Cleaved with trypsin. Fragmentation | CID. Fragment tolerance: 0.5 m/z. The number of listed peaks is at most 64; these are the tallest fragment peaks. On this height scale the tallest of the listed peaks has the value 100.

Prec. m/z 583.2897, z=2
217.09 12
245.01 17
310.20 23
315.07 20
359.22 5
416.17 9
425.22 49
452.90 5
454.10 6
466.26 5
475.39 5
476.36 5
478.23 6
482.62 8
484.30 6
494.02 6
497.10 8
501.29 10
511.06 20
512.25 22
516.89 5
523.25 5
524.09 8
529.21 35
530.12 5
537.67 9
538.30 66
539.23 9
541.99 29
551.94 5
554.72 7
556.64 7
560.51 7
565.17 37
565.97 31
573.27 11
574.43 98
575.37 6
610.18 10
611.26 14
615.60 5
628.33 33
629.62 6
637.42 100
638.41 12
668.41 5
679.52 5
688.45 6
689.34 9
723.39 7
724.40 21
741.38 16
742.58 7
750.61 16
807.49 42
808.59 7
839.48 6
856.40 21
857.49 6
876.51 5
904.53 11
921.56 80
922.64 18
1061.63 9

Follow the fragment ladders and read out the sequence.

Since the precursor at m/z 583.2897 has charge 2+, its neutral mass is 1164.565 Da.

With water plus a proton (19.018) as the starting point, the y ladder from the C-terminus reads:
y2 310.20: +291.18 = a gap consistent with K/Q + Y
y3 425.22: +115.02 = D
y4 538.30: +113.08 = L/I
y5 637.42: +99.12 = V
y6 750.61: +113.19 = L/I
y7 807.49: +56.88 = G
y8 921.56: +114.07 = N
Last y ion to MH+: 244.01 = a gap consistent with D + E, or F + P, or L/I + M, or M(+15.99) + P

Take a proton (1.007) as the start and read the b series from the N-terminus:
b2 245.01: +244.00 = a gap consistent with D + E, or F + P, or L/I + M, or M(+15.99) + P
b3 359.22: +114.21 = N
b4 416.17: +56.95 = G
b5 529.21: +113.04 = L/I
b6 628.33: +99.12 = V
b7 741.38: +113.05 = L/I
b8 856.40: +115.02 = D
Last b ion to MH+ minus water: 291.16 = a gap consistent with K/Q + Y

These singly charged ions give only part of the sequence: [244.00 Da]NGLVLD[291.18 Da]. I and L are not distinguished.

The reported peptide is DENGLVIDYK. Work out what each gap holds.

DE accounts for the 244.00 gap (calc. 244.070).
YK accounts for the 291.18 gap (calc. 291.158).
Whole peptide: calculated 1164.566 Da, measured 1164.565.

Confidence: confident
Fragment annotation: 310.20 y2 +YK; 425.22 y3 +D; 538.30 y4 +I; 637.42 y5 +V; 750.61 y6 +L; 807.49 y7 +G; 921.56 y8 +N; 245.01 b2 +DE; 359.22 b3 +N; 416.17 b4 +G; 529.21 b5 +L; 628.33 b6 +V; 741.38 b7 +I; 856.40 b8 +D; 904.53 y8-NH3; 512.25 b5-NH3; 611.26 b6-NH3; 723.39 b7-H2O; 724.40 b7-NH3; 839.48 b8-NH3; 217.09 a2; 501.29 a5; 574.43 p-H2O²⁺; 530.12 b5 M+1; 539.23 y4 M+1; 638.41 y5 M+1; 808.59 y7 M+1; 857.49 b8 M+1; 922.64 y8 M+1